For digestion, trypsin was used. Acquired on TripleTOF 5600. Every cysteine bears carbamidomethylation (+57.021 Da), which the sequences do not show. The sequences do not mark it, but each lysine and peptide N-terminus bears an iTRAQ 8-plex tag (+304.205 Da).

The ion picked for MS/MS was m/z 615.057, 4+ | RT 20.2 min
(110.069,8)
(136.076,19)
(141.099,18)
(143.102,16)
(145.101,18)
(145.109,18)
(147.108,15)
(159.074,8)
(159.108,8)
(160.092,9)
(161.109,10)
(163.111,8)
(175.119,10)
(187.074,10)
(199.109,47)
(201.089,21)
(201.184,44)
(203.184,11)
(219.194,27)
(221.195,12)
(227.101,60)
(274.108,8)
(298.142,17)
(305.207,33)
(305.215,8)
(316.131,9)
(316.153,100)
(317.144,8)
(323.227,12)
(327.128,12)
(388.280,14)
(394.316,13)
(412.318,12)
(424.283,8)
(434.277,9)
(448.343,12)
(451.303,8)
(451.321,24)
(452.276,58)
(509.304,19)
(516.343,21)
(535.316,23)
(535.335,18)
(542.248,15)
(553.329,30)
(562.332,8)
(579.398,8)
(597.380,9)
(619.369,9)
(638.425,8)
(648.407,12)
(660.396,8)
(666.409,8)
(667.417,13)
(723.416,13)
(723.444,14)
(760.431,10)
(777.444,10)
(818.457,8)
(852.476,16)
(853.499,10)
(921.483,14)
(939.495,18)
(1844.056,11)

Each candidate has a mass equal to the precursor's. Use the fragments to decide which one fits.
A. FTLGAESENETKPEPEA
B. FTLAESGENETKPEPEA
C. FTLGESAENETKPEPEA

C - FTLGESAENETKPEPEA.

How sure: 99%
Fragment annotation: 201.09: y2-H2O+, 298.14: y3-H2O+, 305.22: tag ion, 316.15: y3+, 424.28: a1+, 452.28: b1+, 535.32: b2-H2O+, 542.25: y5+, 553.33: b2+, 638.43: a3+, 648.41: b3-H2O+, 666.41: b3+, 723.44: b4+, 777.44: int. NETK, 852.48: b5+, 921.48: b6-H2O+, 939.50: b6+